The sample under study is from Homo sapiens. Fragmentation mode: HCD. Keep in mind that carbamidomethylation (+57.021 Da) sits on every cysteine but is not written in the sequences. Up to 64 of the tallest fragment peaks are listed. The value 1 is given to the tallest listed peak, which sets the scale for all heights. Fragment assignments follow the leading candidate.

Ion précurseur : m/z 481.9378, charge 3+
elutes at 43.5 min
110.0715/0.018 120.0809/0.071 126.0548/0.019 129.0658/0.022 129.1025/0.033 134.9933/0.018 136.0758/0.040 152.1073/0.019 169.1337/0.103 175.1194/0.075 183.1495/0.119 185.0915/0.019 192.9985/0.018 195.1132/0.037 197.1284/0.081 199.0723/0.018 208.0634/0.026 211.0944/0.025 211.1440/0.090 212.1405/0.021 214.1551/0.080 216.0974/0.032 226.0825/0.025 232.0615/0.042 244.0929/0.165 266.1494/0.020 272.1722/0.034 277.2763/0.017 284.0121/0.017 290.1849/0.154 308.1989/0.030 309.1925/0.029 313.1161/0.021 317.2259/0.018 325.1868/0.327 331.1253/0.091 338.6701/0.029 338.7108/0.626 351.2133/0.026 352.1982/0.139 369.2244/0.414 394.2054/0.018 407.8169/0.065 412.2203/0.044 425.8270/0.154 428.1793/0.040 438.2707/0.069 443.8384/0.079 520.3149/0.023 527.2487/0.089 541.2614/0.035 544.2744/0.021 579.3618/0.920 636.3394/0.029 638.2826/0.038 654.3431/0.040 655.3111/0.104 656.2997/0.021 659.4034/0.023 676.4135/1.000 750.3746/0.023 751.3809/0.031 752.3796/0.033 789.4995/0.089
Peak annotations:
  169.1337 int PV-CO
  175.1194 y1+
  183.1495 int LP-CO
  185.0915 int SP
  195.1132 int PP
  197.1284 int PV
  211.1440 int LP
  216.0974 a2+
  226.0825 b2-H2O+
  244.0929 b2+
  272.1722 y2+
  290.1849 y5++
  308.1989 int LPP
  313.1161 b3-H2O+
  325.1868 int PVQ
  331.1253 b3+
  338.7108 y6++
  351.2133 y3-H2O+
  352.1982 y3-NH3+
  369.2244 y3+
  412.2203 int SPVQ
  428.1793 b4+
  438.2707 int PVQL
  527.2487 b5+
  579.3618 y5+
  638.2826 b6-NH3+
  655.3111 b6+
  676.4135 y6+
  750.3746 b7-H2O+
  789.4995 y7+
Top candidate: NESPVQLPPLPPR
Estimated confidence: high, 99%
Theoretical neutral mass: 1442.7882 Da; Precursor error: +2.4 ppm; Matched intensity: 81%; Protein's organism: Homo sapiens; Neutral mass: 1442.792 Da; Residues the ladder does not order: N1-E2, P9-L10